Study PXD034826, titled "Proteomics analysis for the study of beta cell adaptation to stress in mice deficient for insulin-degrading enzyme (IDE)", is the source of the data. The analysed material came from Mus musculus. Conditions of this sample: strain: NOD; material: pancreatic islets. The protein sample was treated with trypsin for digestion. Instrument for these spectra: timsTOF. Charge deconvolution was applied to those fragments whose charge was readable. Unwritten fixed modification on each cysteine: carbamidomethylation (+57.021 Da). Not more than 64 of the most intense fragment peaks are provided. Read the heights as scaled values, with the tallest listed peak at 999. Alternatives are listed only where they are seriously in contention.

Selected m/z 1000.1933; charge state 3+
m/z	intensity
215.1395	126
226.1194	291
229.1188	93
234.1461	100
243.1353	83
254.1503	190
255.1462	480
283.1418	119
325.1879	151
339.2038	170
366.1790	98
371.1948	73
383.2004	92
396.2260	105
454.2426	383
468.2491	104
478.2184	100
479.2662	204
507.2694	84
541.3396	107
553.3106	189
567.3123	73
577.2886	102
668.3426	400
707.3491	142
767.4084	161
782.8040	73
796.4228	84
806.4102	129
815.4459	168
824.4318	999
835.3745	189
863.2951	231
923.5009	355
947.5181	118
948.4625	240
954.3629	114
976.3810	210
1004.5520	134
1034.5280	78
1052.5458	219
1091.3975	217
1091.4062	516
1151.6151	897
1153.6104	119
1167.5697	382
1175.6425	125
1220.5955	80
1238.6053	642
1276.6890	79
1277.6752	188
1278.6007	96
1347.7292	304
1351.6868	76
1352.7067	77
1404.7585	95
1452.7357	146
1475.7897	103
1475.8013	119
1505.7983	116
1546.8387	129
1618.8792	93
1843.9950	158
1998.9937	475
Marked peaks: y2 +HV 255.1462, y3 +Q 383.2004, y4 +A 454.2426, y5 +V 553.3106, y6 +D 668.3426, y7 +V 767.4084, y8 +G 824.4318, y9 +V 923.5009, y10 +E 1052.5458, y11 +D 1167.5697, y12 +A 1238.6053, y13 +L 1351.6868, y14 +T 1452.7357, b5 541.3396, b9 947.5181, b10 +G 1004.5520, b11 +F 1151.6151, b13 +PV 1347.7292, b14 +G 1404.7585, b15 +A 1475.7897, b16 +A 1546.8387, y3-NH3 366.1790, y8-H2O 806.4102, y10-H2O 1034.5280, y12-H2O 1220.5955, b3-H2O 339.2038, b11-H2O^2 567.3123, b17-H2O^2 815.4459, internal LT 215.1395, internal LD 229.1188, internal PVG 254.1503, internal PVGA 325.1879, internal VGVD 371.1948, internal PVGAA 396.2260, y13 iso1 1352.7067
Suggested sequence: KLDALTTGFGFPVGAATLADEVGVDVAQHV, 0.90
Molecular formula: C135H212N34O43; Matched intensity: 63%; Backbone bonds with an ion: 20 of 29; Taxon: Mus musculus; Peptide ends: one end was not made by the enzyme; Residues the ladder does not order: K1-L5, T6-F9, P12-V13, H29-V30